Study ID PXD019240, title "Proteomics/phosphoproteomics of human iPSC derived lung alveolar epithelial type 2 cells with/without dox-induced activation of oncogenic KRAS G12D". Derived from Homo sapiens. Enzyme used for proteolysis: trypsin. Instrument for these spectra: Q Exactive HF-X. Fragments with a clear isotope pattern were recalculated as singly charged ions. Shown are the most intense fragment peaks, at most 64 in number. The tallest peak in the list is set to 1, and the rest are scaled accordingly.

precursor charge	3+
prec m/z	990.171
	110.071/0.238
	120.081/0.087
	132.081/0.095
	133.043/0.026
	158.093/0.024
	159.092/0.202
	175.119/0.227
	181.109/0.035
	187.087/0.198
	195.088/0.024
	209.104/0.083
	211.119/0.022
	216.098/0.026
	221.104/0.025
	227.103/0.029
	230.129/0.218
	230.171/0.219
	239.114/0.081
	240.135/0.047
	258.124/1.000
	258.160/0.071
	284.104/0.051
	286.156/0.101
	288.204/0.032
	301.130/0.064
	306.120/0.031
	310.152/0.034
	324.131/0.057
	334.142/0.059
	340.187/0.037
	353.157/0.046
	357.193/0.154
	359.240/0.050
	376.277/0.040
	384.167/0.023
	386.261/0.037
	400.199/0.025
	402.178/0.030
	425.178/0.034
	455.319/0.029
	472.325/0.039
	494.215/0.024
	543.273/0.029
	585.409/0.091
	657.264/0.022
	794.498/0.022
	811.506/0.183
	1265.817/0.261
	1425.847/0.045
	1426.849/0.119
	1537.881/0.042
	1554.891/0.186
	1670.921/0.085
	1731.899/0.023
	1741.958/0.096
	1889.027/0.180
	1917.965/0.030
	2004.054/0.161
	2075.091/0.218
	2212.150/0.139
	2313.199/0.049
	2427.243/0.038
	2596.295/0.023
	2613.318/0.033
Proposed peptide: AWVWNTHADFADEC[Carbamidomethyl]PK[TMT6plex]PELLAIR
Confidence: 99%
Runners-up: n/a
Modified residues: carbamidomethylation on C14 and a TMT 6/10/11-plex tag on K16
Calculated mass: 2967.4904 Da
Intensity explained: 70%
Bonds covered: 12 of 22
Protein's organism: Homo sapiens
Explained peaks: H immonium 110.071; F immonium 120.081; C(cam) immonium 133.043; y1-17 158.093; W immonium 159.092; y1 175.119; internal-HA-28 181.109; internal-HA 209.104; internal-TH-28 211.119; internal-NT 216.098; internal-TH-18 221.104; internal-PE 227.103; a2 230.129; cleaved tag 230.171; internal-TH 239.114; b2 258.124; internal-WV-28 258.160; internal-WV 286.156; y2 288.204; internal-WN 301.130; internal-THA 310.152; internal-HAD 324.131; internal-ADF 334.142; internal-PEL 340.187; internal-NTH 353.157; b3 357.193; y3 359.240; internal-WNT-18 384.167; internal-VWN 400.199; internal-WNT 402.178; internal-THAD 425.178; internal-PK[TMT6plex] 455.319; y4 472.325; b4 543.273; y5 585.409; internal-PK[TMT6plex]PEL 794.498; y7 811.506; y9 1265.817; y10 1425.847; y11 1554.891